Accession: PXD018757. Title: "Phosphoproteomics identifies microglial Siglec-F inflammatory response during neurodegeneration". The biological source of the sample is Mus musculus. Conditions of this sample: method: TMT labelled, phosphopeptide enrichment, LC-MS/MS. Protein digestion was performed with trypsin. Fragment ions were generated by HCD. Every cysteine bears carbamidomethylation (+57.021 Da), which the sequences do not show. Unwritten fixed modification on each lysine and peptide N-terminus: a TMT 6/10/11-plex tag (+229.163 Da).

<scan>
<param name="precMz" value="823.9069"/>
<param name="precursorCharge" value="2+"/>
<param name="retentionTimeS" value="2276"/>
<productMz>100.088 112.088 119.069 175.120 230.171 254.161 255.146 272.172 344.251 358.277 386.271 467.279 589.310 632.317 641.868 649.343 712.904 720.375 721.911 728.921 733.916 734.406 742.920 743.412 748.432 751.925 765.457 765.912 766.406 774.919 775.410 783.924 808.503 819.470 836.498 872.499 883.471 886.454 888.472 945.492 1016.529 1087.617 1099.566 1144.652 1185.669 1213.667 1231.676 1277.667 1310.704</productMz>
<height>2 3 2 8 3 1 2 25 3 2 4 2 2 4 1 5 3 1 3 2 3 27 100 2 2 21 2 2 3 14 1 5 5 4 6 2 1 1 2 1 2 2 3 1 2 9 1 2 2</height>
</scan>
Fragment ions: 112.088 (imm. R-NH3); 175.120 (y1); 230.171 (intact tag); 254.161 (y2-H2O); 255.146 (y2-NH3); 272.172 (y2); 358.277 (a1); 386.271 (b1); 649.343 (y7-H3PO4); 720.375 (y8-H3PO4); 765.457 (b6-CH4SO); 774.919 (parent-H3PO4 2+); 836.498 (b7-CH4SO); 883.471 (b7-NH3); 888.472 (y10-H3PO4); 945.492 (y11-H3PO4); 1016.529 (y12-H3PO4); 1087.617 (b10-CH4SO); 1277.667 (b12-H3PO4)
Candidate sequences:
- RM[Oxidation]AGPAAPPGGS[Phospho]PR	0.99
Monoisotopic mass: 1645.7963 Da
Mass error: +1.8 ppm
Explained intensity: 28%
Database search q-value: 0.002
Taxon: Mus musculus
Observed mass: 1645.799 Da